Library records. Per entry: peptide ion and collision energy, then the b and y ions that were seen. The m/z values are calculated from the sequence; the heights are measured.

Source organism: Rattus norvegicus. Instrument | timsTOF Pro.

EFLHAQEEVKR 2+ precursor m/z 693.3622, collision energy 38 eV
277.118 ... 42 b2 / 527.261 ... 66 b4 /
598.298 ... 45 b5 / 660.367 ... 38 y5 /
788.426 ... 38 y6 / 859.463 ... 100 y7 /
996.522 ... 38 y8 / 1083.510 ... 34 b9 /
1109.606 ... 37 y9

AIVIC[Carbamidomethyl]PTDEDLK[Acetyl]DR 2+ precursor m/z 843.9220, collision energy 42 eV
185.128 ... 62 b2 / 284.197 ... 92 b3 /
290.146 ... 35 y2 / 397.281 ... 75 b4 /
460.251 ... 31 y3 / 557.312 ... 100 b5 /
573.336 ... 26 y4 / 688.362 ... 30 y5 /
755.412 ... 51 b7 / 817.405 ... 6 y6 /
932.432 ... 45 y7 / 999.482 ... 13 b9 /
1033.480 ... 44 y8 / 1114.509 ... 34 b10 /
1130.532 ... 97 y9 / 1290.563 ... 50 y10 /
1403.647 ... 24 y11 / 1502.716 ... 29 y12

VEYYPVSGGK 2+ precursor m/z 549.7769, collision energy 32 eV
229.118 ... 28 b2 / 348.188 ... 35 y4 /
392.182 ... 34 b3 / 544.309 ... 100 y6 /
707.372 ... 5 y7 / 838.398 ... 24 b7 /
870.436 ... 31 y8 / 999.478 ... 23 y9

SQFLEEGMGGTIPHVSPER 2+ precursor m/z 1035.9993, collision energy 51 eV
363.166 ... 34 b3 / 401.214 ... 100 y3 /
476.250 ... 27 b4 / 488.246 ... 56 y4 /
605.293 ... 88 b5 / 734.336 ... 88 b6 /
791.357 ... 12 b7 / 821.426 ... 32 y7 /
922.398 ... 41 b8 / 934.510 ... 12 y8 /
1036.440 ... 93 b10 / 1092.580 ... 71 y10 /
1149.601 ... 58 y11 / 1595.748 ... 12 y15